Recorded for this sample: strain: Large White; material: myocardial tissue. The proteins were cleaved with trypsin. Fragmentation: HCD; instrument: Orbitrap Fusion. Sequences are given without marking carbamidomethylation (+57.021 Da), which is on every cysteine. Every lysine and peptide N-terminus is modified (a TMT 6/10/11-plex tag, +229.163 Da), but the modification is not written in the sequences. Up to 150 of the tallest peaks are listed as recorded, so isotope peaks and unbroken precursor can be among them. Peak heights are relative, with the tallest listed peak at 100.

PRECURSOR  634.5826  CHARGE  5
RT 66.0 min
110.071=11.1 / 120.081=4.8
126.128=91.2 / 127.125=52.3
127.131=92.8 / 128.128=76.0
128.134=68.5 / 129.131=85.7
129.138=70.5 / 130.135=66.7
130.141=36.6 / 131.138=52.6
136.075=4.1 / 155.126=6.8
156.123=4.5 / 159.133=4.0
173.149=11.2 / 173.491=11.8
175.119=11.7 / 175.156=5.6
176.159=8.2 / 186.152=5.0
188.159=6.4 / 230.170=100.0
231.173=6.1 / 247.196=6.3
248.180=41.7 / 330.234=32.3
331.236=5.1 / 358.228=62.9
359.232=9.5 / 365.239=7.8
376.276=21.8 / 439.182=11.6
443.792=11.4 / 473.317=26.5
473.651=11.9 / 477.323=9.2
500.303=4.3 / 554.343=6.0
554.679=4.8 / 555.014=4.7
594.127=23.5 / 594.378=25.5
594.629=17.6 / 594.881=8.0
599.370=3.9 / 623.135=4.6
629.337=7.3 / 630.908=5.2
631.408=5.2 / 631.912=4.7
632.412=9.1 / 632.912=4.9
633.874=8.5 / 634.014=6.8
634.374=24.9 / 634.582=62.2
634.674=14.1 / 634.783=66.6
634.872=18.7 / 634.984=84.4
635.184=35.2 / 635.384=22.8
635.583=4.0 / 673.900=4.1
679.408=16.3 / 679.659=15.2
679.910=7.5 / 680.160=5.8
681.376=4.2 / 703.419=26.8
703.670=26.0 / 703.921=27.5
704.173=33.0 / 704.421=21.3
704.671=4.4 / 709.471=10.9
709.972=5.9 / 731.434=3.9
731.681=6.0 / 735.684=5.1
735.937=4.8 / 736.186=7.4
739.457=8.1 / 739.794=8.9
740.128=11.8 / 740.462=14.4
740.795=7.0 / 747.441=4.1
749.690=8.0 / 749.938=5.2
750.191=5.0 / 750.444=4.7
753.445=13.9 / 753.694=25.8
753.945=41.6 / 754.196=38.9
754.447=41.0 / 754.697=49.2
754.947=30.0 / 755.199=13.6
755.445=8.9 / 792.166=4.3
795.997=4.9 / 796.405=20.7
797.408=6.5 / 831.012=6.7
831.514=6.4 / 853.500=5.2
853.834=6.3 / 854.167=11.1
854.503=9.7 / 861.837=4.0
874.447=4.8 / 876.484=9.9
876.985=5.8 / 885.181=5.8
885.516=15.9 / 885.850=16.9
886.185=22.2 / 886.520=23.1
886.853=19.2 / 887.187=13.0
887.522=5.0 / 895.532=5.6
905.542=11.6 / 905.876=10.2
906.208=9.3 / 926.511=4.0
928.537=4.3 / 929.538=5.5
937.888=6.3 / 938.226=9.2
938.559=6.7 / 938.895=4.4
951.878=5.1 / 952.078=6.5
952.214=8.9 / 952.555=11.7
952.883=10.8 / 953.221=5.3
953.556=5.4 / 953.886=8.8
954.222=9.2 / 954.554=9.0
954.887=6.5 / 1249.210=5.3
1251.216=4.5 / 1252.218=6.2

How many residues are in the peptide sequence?
It contains 18 residues.

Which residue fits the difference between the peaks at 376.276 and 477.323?
The residue matching the gap of 101.047 is threonine (T), residue mass 101.048.

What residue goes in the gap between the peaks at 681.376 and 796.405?
The observed gap, 115.029, agrees with the residue mass of aspartate (D), 115.027.

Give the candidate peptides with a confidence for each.
QPPEDLKLEAGDKKPETK 99%

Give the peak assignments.
reporter ion	126.13
reporter ion	127.13
reporter ion	127.13
reporter ion	128.13
reporter ion	128.13
reporter ion	129.13
reporter ion	129.14
reporter ion	130.14
reporter ion	130.14
reporter ion	131.14
whole tag	230.17
whole tag isotope	231.17
a1	330.23
a1 isotope	331.24
b1	358.23
b1 isotope	359.23
y1	376.28
PPED internal	439.18
y6³⁺	473.32
y6³⁺ isotope	473.65
y2	477.32
y9³⁺	554.34
y9³⁺ isotope	554.68
y9³⁺ 2nd isotope	555.01
precursor⁵⁺	634.58
precursor⁵⁺ isotope	634.78
precursor⁵⁺ 2nd isotope	634.98
precursor⁵⁺ 3rd isotope	635.18
b4	681.38
y4	703.42
y6²⁺	709.47
y6²⁺ isotope	709.97
b5	796.41
b5 isotope	797.41
y9²⁺	831.01
y9²⁺ isotope	831.51
b12²⁺	876.48
b12²⁺ isotope	876.99
y10²⁺	895.53
y16³⁺	905.54
y16³⁺ isotope	905.88
y16³⁺ 2nd isotope	906.21
y17³⁺	937.89
y17³⁺ isotope	938.23
y17³⁺ 2nd isotope	938.56
y17³⁺ 3rd isotope	938.90
y11²⁺	952.08

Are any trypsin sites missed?
Missed cleavage count: 2; located after K7 and K13.

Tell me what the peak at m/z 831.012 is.
m/z 831.012 is labelled y9²⁺, which refers to the last 9 residues (AGDKKPETK), charge 2+.

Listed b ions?
b1, b4, b5 and b12.